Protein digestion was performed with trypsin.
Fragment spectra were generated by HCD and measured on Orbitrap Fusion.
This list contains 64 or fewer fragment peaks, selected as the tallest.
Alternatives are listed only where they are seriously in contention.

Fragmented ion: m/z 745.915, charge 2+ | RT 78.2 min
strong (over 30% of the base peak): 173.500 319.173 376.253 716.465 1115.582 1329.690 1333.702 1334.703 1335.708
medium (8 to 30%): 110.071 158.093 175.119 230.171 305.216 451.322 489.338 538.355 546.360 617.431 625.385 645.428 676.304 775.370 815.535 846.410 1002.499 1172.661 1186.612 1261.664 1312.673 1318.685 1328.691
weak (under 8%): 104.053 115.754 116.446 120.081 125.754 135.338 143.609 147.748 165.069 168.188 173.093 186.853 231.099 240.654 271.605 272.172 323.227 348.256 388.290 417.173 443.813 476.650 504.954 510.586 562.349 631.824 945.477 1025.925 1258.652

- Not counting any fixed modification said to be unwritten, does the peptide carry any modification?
  Yes. Modification entry: a TMTpro tag on the N-terminus.

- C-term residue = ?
  Arginine [R].

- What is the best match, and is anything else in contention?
  (tmtpro)-ALGVAVGGGADGSR [0.99]

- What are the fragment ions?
  y1-17 = 158.09, y1 = 175.12, whole tag = 305.22, y3 = 319.17, a1 = 348.26, b1 = 376.25, y4-17 = 417.17, b2 = 489.34, b3 = 546.36, a4 = 617.43, b4 = 645.43, y8 = 676.30, b5 = 716.47, y9 = 775.37, b6 = 815.54, y10 = 846.41, y11 = 945.48, y12 = 1002.50, y13 = 1115.58, b11 = 1172.66

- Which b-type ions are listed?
  b1, b2, b3, b4, b5, b6 and b11.

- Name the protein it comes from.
  Syntaxin-18 (Stx18, Q8VDS8), residues 22 to 35.

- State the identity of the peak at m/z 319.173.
  mz=319.173; ion=y3; description=the last 3 residues (GSR), charge 1+